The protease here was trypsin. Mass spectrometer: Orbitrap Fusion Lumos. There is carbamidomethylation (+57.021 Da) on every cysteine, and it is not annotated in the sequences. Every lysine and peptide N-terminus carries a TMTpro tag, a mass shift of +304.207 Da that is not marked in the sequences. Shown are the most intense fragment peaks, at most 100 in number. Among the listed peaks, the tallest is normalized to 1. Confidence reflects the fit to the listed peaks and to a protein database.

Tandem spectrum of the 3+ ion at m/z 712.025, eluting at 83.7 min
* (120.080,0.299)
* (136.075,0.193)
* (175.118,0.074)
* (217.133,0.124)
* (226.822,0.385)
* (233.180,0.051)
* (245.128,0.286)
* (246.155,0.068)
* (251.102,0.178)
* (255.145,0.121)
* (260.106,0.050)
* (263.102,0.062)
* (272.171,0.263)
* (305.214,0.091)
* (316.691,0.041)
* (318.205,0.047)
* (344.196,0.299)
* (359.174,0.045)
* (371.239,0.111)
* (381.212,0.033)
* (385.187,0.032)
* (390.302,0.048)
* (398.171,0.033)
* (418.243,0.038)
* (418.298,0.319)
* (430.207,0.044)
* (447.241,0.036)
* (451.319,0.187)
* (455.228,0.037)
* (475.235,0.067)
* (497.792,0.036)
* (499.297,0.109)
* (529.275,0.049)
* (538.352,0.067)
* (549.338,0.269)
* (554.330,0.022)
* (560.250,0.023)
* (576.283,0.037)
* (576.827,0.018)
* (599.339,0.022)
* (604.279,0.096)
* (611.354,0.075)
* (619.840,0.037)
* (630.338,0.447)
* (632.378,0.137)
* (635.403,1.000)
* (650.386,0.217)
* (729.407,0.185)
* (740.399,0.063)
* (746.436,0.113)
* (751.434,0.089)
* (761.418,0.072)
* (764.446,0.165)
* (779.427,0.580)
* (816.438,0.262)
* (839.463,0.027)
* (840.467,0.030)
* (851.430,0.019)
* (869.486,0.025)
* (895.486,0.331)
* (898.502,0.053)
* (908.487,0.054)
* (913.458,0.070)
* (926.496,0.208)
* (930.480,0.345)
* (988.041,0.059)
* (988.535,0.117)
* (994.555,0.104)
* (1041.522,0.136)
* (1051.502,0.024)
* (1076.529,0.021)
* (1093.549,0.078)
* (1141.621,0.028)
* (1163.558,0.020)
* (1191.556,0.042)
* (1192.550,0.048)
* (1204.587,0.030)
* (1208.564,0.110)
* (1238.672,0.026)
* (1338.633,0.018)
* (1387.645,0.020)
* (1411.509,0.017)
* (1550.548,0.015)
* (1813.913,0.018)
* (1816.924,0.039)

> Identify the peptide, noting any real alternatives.
LMTEFN[+0.9840]YNSVMQVPR (prob. 99%)

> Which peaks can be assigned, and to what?
175.12  y_1
272.17  y_2
371.24  y_3
499.30  y_4
630.34  y_5
729.41  y_6
816.44  y_7
930.48  y_8
1093.55  y_9
1208.56  y_10
418.30  b_1
549.34  b_2
650.39  b_3
779.43  b_4
926.50  b_5
1041.52  b_6
1204.59  b_7
255.15  y_2-NH3
913.46  y_8-NH3
632.38  b_3-H2O
761.42  b_4-H2O
908.49  b_5-H2O
1387.65  b_9-H2O
390.30  a_1
751.43  a_4
898.50  a_5
260.11  internal-MQ
263.10  internal-FN[+0.9840]
359.17  internal-VMQ
120.08  imm. F
136.08  imm. Y
305.21  tag ion

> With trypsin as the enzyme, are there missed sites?
No missed cleavages.